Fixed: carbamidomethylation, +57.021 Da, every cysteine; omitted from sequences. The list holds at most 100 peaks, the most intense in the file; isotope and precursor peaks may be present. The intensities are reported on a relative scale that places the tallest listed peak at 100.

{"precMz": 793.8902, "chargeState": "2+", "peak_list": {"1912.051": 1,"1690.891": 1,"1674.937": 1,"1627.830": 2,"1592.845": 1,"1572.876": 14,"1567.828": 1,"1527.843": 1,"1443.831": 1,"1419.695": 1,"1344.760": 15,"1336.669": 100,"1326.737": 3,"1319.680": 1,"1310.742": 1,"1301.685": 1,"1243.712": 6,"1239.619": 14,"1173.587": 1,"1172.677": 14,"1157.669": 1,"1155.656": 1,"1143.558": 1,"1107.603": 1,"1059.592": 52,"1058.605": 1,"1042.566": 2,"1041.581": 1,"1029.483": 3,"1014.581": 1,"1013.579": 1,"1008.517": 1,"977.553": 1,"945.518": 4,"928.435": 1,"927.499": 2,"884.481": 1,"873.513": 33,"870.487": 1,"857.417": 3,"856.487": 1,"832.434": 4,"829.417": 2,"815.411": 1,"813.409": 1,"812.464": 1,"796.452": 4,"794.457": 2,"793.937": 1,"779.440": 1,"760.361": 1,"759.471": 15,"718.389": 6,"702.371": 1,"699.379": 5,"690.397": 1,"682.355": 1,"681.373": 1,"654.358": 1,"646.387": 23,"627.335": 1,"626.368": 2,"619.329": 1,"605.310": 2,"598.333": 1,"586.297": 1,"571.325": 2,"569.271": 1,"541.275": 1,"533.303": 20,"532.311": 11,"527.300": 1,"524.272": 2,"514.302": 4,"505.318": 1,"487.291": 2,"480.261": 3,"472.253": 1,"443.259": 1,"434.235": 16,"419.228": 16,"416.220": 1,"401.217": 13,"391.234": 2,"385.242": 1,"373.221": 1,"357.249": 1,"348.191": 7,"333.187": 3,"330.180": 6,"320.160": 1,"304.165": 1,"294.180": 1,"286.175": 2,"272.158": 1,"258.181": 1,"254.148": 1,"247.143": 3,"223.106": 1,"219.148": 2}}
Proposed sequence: SYPPITDWFWFK
Match confidence: confident, 99%
Modifications: none | Theoretical neutral mass: 1585.7606 Da | Precursor mass error: +3.3 ppm | Matched intensity: 26% | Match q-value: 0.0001 | Protein match: Basigin (Bsg, P18572) | Position in protein: 247-258 | Taxon: Mus musculus | Residues whose order the peaks leave open: S1-Y2, P4-I5, W8-F9, F11-K12
Identified fragments: 223.106 = a2, 294.180 = y2, 320.160 = a3, 480.261 = y3, 524.272 = int. PPITD, 760.361 = int. PITDWF, 813.409 = y5, 928.435 = y6, 1029.483 = y7, 1239.619 = y9, 1336.669 = y10

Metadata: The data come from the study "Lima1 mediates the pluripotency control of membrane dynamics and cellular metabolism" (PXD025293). The sample was taken from Mus musculus. Experimental condition: treatment: proximity-dependent biotinylation of Lima1 interactors; extract: anti-biotin antibody enrichment of biotinylated peptides. Digestion protease: trypsin. What were the spectra measured on? timsTOF Pro. These are deconvoluted peaks, so an ion of higher charge, the precursor included, can appear at its 1+ m/z.